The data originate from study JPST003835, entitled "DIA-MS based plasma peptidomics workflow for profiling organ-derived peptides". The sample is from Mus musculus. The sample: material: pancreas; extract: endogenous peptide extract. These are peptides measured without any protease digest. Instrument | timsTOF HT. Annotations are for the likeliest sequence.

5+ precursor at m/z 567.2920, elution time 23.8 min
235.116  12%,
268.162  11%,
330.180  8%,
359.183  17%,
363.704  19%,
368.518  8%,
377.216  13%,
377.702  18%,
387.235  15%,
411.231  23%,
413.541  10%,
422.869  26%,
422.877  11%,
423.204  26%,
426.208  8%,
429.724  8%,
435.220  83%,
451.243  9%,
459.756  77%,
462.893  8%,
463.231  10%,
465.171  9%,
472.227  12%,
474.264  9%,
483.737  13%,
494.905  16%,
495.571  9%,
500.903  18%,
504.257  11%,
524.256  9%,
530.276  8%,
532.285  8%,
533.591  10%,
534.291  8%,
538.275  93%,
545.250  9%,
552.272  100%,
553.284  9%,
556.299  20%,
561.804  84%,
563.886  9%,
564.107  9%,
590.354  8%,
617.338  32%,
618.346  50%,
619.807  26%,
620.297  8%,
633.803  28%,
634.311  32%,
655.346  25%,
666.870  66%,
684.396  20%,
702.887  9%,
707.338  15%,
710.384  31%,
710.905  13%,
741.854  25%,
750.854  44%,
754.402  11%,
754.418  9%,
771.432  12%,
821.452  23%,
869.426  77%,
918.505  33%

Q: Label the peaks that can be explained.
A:
ion	m/z
y4	556.299
y5 +K	684.396
y6 +H	821.452
y6^2	411.231
y7 +P	918.505
y7^2	459.756
y9^2 +GF	561.804
y10^2 +I	618.346
y11^2 +P	666.870
y12^2 +S	710.384
y16^3	655.346
b4	504.257
b5 +L	617.338
b6 +H	754.402
b6^2	377.702
b7 +D	869.426
b7^2	435.220
b8^2 +P	483.737
b9^2 +H	552.272
b9^3	368.518
b10^2 +Y	633.803
b10^3	422.869
b11^2 +F	707.338
b12^2 +S	750.854
b12^3	500.903
y7-NH3^2	451.243
y9-NH3^2	553.284
b7-H2O^2	426.208
b12-H2O^2	741.854
prec-NH3^5	563.886
LHDP internal	463.231
PHYF internal	545.250
b10^3 isotope	423.204

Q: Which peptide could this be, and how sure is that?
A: FARELHDPHYFSPIGFPHKRPHF 99%